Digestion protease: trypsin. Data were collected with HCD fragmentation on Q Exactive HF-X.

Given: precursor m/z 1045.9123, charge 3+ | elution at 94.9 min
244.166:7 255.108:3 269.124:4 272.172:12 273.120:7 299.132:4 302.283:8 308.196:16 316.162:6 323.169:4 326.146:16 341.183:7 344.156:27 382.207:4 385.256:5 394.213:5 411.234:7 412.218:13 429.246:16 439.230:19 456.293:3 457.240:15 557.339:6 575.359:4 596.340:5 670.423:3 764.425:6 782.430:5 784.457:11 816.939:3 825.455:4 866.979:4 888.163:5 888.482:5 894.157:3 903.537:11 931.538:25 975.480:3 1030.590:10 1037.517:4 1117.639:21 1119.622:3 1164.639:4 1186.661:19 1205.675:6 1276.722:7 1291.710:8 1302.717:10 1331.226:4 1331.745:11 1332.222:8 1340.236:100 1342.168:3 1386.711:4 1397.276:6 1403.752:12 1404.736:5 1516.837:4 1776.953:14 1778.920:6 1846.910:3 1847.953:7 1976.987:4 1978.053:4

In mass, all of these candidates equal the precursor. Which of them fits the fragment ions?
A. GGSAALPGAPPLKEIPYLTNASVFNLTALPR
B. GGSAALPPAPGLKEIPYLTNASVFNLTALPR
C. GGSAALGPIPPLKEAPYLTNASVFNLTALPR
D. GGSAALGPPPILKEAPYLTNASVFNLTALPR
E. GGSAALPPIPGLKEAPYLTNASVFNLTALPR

(E)

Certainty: very strong
What each peak is: 272.172 -> y2 | 385.256 -> y3 | 456.293 -> y4 | 557.339 -> y5 | 670.423 -> y6 | 784.457 -> y7 | 931.538 -> y8 | 1030.590 -> y9 | 1117.639 -> y10 | 1302.717 -> y12 | 1403.752 -> y13 | 1516.837 -> y14 | 1776.953 -> y16 | 1186.661 -> y22++ | 1291.710 -> y24++ | 1340.236 -> y25++ | 273.120 -> b4 | 344.156 -> b5 | 457.240 -> b6 | 764.425 -> b9 | 866.979 -> b18++ | 1386.711 -> y13-NH3 | 1331.226 -> y25-H2O++ | 1331.745 -> y25-NH3++ | 255.108 -> b4-H2O | 326.146 -> b5-H2O | 439.230 -> b6-H2O | 1332.222 -> b27-NH3++ | 316.162 -> a5 | 429.246 -> a6 | 308.196 -> internal-LPP | 596.340 -> internal-PGLKEA